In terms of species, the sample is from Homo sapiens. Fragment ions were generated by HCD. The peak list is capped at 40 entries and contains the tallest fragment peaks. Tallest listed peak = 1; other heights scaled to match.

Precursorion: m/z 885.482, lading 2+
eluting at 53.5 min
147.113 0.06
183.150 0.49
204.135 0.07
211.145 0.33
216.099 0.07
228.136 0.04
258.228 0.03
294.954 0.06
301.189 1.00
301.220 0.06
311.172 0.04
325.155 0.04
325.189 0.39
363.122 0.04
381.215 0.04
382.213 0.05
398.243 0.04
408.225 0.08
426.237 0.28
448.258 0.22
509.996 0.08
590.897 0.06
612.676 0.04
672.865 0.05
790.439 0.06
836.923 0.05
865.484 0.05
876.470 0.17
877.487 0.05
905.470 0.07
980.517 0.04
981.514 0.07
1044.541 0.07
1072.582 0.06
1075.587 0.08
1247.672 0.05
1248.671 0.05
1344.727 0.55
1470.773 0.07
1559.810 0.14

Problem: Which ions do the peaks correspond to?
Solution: {"147.113": "y1", "204.135": "y2", "301.189": "y3", "448.258": "y4", "905.470": "y8", "1075.587": "y10", "1247.672": "y12", "1344.727": "y13", "672.865": "y13²⁺", "1559.810": "y15", "211.145": "b2", "325.189": "b3", "426.237": "b4", "865.484": "b9", "980.517": "b10", "408.225": "b4-H2O", "183.150": "a2", "398.243": "a4", "876.470": "p-H2O²⁺", "216.099": "int NT", "228.136": "int IN", "1248.671": "y12 13C"}

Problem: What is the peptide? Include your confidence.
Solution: PINTPTAAVDQTLFPGK - firm, 99%

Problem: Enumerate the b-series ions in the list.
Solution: b2, b3, b4, b9 and b10.

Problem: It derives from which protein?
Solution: tRNA (34-2'-O)-methyltransferase regulator WDR6 (WDR6, Q9NNW5), residues 421 to 437.

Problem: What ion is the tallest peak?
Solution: That peak, m/z 301.189, is y3: the last 3 residues (PGK), charge 1+.

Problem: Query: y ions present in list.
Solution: y1, y2, y3, y4, y8, y10, y12, y13 and y15.